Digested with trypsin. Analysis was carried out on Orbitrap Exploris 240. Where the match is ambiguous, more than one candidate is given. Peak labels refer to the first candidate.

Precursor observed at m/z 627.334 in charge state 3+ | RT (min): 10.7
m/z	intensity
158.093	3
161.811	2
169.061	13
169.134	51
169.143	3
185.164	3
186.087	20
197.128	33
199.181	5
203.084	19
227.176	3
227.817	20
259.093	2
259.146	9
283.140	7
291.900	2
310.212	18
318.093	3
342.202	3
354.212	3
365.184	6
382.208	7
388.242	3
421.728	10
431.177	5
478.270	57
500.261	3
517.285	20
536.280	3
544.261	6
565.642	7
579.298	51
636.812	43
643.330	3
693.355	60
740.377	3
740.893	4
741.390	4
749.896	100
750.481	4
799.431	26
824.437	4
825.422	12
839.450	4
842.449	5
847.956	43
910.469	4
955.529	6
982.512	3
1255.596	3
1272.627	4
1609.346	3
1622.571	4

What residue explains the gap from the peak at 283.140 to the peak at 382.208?
Observed difference: 99.068. Matching residue: valine (V). Residue mass: 99.068.

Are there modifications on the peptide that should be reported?
No.

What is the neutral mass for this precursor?
1878.980 Da, from (m/z − 1.00728) × 3.

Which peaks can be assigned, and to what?
388.242 [y3 +RGR], 517.285 [y4 +E], 259.146 [y4++], 842.449 [y7 +PID], 421.728 [y7++], 955.529 [y8 +L], 478.270 [y8++], 579.298 [y10++ +SD], 1272.627 [y11 +D], 636.812 [y11++], 693.355 [y12++ +I], 749.896 [y13++ +L], 799.431 [y14++ +V], 847.956 [y15++ +P], 565.642 [y15+++], 186.087 [b2 +AN], 283.140 [b3 +P], 382.208 [b4 +V], 500.261 [y4-NH3], 824.437 [y7-H2O], 825.422 [y7-NH3], 1255.596 [y11-NH3], 740.893 [y13-H2O++], 741.390 [y13-NH3++], 839.450 [y15-NH3++], 169.061 [b2-NH3], 365.184 [b4-NH3], 158.093 [a2], 354.212 [a4], 169.134 [internal PV-CO], 197.128 [internal PV], 199.181 [internal LI-CO], 227.176 [internal LI], 310.212 [internal PVL], 318.093 [internal DSD], 342.202 [internal LID], 431.177 [internal IDSD]

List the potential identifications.
ANPVLIDSDLPIDERGR (confidence 0.99)